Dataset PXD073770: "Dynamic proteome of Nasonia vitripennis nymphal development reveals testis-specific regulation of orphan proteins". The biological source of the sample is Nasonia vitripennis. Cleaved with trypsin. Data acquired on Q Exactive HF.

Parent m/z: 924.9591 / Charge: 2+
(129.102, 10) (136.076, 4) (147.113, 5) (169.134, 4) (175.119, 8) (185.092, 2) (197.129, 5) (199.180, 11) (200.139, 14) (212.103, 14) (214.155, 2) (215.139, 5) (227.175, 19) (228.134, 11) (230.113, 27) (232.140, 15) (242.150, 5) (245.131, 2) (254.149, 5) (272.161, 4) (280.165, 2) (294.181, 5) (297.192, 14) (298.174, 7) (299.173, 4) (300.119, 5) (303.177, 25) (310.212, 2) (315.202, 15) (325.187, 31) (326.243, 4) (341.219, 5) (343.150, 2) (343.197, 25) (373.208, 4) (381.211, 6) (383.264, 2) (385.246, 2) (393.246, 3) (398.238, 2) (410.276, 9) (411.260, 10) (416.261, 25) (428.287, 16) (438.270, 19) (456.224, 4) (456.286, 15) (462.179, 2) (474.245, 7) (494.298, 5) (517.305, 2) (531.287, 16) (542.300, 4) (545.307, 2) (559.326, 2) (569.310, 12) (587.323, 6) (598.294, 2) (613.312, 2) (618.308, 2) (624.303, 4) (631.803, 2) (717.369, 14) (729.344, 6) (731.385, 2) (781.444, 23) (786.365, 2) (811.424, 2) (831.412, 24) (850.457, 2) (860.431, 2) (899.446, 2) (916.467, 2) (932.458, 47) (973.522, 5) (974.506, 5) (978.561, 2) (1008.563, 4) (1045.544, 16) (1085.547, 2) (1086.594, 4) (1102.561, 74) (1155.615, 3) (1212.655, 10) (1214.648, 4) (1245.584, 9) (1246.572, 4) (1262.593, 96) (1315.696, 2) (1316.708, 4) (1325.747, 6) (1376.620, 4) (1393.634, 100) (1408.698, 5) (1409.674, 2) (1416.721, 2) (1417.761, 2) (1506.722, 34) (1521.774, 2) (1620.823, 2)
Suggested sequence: AGTLLMC(+57.02)GLTNWDIAGR
Match confidence: almost certain
Alternative assignments: none
Formula: C79H129N23O24S2
Calculated monoisotopic mass: 1847.9022 Da
Precursor error: +0.8 ppm
Intensity explained: 69%
Source protein: Protein RCC2 homolog (100119107, A0A7M7QRQ6)
Taxon: Nasonia vitripennis
Peak assignments: 1393.634 is y12, 1262.593 is y11, 1102.561 is y10, 932.458 is y8, 1506.722 is y13, 325.187 is b4-18, 230.113 is b3, 303.177 is y3, 416.261 is y4, 343.197 is b4, 831.412 is y7, 438.270 is b5-18, 428.287 is a5, 1045.544 is y9, 531.287 is y5, 456.286 is b5, 315.202 is a4, 232.140 is y2, 212.103 is b3-18, 717.369 is y6, 569.310 is b6-18, 175.119 is y1, 587.323 is b6, 729.344 is b7-18, 254.149 is int(GTL-18), 215.139 is int(TL), 197.129 is int(TL-18), 242.150 is int(IAG), 272.161 is int(GTL), 1376.620 is y12-17, 1085.547 is y10-17, 385.246 is int(GTLL), 631.803 is y11^2, 786.365 is b8-18, 245.131 is int(LM), 899.446 is b9-18, 559.326 is a6
Probable second peptide in the scan: ILVLDEADKLLSQDFK, charge 2, m/z 924.01; its peaks: 147.113 is y1, 227.175 is b2, 294.181 is y2, 326.243 is b3, 624.303 is y5, 978.561 is y8, 1408.698 is y12, 1521.774 is y13